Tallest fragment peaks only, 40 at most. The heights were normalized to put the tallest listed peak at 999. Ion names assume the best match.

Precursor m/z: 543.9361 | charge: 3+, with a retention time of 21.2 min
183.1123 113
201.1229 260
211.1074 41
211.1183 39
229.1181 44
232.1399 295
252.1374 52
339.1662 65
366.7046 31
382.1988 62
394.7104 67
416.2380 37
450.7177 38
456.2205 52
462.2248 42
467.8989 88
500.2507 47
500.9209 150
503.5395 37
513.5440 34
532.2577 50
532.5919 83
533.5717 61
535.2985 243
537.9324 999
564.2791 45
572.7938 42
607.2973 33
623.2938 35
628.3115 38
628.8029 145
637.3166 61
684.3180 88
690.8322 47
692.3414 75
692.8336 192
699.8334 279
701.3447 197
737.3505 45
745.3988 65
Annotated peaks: y2 +GR (232.1399); y4(2+) +RD (252.1374); y6(2+) +RE (394.7104); y9(2+) +QVE (572.7938); y10(2+) +E (637.3166); y11(2+) +Q (701.3447); y11(3+) (467.8989); y12(3+) +V (500.9209); b2 +EV (229.1181); b11(2+) (699.8334); y7-NH3(2+) (450.7177); y8-NH3(2+) (500.2507); y10-H2O(2+) (628.3115); y10-NH3(2+) (628.8029); y11-H2O(2+) (692.3414); y11-NH3(2+) (692.8336); b2-H2O (211.1074); b3-H2O (339.1662); b11-H2O(2+) (690.8322); a2 (201.1229); prec-H2O(3+) (537.9324)
Candidate: EVQEQVERERDGR [99%]
PTMs: none
Elemental formula: C64H108N24O26
Theoretical neutral mass: 1628.7867 Da
Explained intensity: 73%
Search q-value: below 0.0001
Neutral mass: 1628.786 Da
Residues the ladder does not order: Q5-E7, R8-E9, R10-D11, G12-R13

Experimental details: Organism of origin: Thermochaetoides thermophila. Sample conditions: material: purified mitochondrial complex I. enzyme=trypsin. The mass spectrometer used was Orbitrap Fusion Lumos, with HCD as the fragmentation method.